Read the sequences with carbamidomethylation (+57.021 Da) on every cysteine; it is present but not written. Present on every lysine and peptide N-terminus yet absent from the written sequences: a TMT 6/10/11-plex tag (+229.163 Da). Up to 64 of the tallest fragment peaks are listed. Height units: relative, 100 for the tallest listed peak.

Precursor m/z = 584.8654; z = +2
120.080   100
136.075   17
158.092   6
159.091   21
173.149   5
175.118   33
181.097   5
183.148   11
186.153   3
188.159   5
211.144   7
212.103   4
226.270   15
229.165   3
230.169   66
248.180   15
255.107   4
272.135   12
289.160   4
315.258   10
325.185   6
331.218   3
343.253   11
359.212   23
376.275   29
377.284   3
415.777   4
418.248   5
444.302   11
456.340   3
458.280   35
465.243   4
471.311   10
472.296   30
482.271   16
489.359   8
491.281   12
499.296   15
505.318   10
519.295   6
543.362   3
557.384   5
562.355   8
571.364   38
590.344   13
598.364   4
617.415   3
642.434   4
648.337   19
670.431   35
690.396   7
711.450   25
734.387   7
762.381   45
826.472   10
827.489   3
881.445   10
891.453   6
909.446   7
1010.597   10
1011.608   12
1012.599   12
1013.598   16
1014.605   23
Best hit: LDLVPINR (0.99)
Molecular formula: C50[13C]4H94N13[15N]O14
Theoretical neutral mass: 1167.7178 Da
Intensity explained: 36%
Bonds covered: 6 of 7
Precursor neutral mass: 1167.716 Da
Peak labels: 158.092: y1-NH3, 175.118: y1, 230.169: tag ion, 272.135: y2-NH3, 289.160: y2, 315.258: a1, 325.185: internal PIN, 343.253: b1, 458.280: b2, 482.271: y4-NH3, 499.296: y4, 543.362: a3, 571.364: b3, 598.364: y5, 642.434: a4, 670.431: b4, 711.450: y6, 826.472: y7

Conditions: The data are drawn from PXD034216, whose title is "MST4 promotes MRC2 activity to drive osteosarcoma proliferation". The sample derives from Homo sapiens. The protein sample was treated with trypsin for digestion. How were the spectra acquired? On Orbitrap Fusion, using HCD.